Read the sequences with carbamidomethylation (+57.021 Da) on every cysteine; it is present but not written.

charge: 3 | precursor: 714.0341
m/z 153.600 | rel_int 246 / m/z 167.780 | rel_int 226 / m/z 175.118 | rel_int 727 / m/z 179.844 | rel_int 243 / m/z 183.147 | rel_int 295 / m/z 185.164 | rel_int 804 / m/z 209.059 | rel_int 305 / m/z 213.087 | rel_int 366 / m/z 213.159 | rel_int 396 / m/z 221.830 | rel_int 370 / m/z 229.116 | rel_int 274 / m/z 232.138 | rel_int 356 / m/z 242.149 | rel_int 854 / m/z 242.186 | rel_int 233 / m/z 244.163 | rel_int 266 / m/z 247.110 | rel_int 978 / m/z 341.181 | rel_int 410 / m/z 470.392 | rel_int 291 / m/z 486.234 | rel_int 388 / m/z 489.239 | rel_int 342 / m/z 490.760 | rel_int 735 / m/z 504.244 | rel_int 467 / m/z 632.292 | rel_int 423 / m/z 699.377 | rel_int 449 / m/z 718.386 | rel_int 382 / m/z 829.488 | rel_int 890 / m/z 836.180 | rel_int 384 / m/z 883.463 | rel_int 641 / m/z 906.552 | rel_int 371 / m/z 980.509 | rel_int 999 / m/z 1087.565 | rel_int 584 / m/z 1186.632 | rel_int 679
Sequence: IVESLDPDKYPPSPLAGEGR
Reliability: 90%
Modified residues: none; Chemical formula: C95H150N24O32; Error: -2.0 ppm; Explained intensity: 47%; Cleavages seen: 7 of 19; From protein: Type III restriction protein res subunit (NITMOv2_1883, A0A0K2GBH7); Position in protein: 676-695; Organism: Nitrospira moscoviensis; Precursor neutral mass: 2139.080 Da; Residues the ladder does not order: I1-V2, E3-Y10, P12-S13, P14-L15, A16-E18
Annotated peaks:
y1 175.118
a2 185.164
b2 213.159
y2 232.138
int LAG 242.149
y7-H2O++ 341.181
y5 489.239
y10++ 490.760
int PDKY 504.244
y7 699.377
y9 883.463
y10 980.509

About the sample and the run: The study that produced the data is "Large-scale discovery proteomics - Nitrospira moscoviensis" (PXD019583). The sample analysed here came from Nitrospira moscoviensis. Experimental condition: run type: fraction series; strain: M-1; genome: NZ_CP011801.1; material: cells; medium: NOB mineral salts medium with nitrite; setting: membrane bioreactor, steady state; extract: soluble protein fraction, high pH reversed-phase fractionated; fraction: high pH fraction 4. Enzyme: trypsin. Run on Q Exactive.